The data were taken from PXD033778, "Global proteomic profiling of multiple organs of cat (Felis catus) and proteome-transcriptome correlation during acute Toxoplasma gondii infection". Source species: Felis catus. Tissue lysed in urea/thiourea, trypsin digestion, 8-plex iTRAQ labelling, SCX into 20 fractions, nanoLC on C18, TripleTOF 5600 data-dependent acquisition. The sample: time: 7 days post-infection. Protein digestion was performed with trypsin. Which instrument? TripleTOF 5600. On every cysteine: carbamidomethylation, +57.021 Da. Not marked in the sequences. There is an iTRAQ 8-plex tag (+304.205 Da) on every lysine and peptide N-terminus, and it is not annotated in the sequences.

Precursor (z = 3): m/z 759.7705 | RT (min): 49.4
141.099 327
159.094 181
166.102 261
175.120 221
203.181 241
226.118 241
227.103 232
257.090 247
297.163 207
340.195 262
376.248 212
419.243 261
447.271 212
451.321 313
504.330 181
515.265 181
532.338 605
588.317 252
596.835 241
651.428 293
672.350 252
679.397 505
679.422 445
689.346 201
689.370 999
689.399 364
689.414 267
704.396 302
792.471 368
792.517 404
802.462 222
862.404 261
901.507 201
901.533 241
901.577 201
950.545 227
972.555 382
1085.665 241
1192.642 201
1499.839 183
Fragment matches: y(1) at 175.120 | y(7) at 689.370 | y(8) at 802.462 | y(9) at 901.533 | y(10) at 972.555 | y(11) at 1085.665 | b(2) at 532.338 | b(3) at 679.397 | b(6) at 950.545 | b(8) at 1192.642 | y(7)-NH3 at 672.350 | int. PAG at 226.118
ID: NLFLTGNQLAVLPAGAFAR (firm)
Modified residues: only the fixed ones; Precursor mass error: -2.2 ppm; Matched intensity: 37%; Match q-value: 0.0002; Protein: Trophoblast glycoprotein (TPBG, A0ABI7XK39); Location: 94-112; Taxon: Felis catus